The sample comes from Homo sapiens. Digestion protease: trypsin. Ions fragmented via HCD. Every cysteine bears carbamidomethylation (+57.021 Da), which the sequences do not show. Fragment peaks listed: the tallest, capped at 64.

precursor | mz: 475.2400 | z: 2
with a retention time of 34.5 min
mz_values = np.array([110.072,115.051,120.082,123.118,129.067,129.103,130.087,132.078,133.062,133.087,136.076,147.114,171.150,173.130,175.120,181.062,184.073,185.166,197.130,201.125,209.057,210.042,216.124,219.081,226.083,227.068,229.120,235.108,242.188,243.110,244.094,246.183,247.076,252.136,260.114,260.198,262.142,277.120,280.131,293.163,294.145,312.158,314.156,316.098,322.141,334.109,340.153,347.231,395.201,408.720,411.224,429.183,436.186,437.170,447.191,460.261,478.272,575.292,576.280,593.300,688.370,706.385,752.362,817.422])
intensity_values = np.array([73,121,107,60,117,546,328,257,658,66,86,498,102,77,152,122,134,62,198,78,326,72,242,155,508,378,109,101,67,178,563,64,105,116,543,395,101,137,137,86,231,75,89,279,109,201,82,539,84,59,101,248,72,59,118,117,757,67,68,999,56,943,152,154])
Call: N(+0.98)QIDMSLK
Confidence: strong
Runners-up: NQ(+0.98)IDMSLK (very weak)
The fragments leave the site open.
Molecular formula: C39H68N10O15S
Calculated monoisotopic mass: 948.4586 Da
Error: +7.2 ppm
Matched intensity: 59%
Backbone bonds with an ion: 6 of 7
Protein match: Glomulin (GLMN, Q92990)
Protein's organism: Homo sapiens
Measured neutral mass: 948.465 Da
What each peak is, taking the likeliest candidate: y5 at 593.30, y6 at 706.39, y4 at 478.27, b2 at 244.09, y1-H2O at 129.10, y3 at 347.23, b2-H2O at 226.08, y1 at 147.11, y2 at 260.20, b2-NH3 at 227.07, y1-NH3 at 130.09, int. DMS-H2O at 316.10, int. DMS at 334.11, int. MS at 219.08, y7-NH3 at 817.42, int. IDMS at 447.19, y4-H2O at 460.26, int. ID at 229.12, int. DM at 247.08, b3-NH3 at 340.15, int. SL at 201.13, int. SL-CO at 173.13, y2-H2O at 242.19, y5-H2O at 575.29, y7-H2O++ at 408.72, y6-H2O at 688.37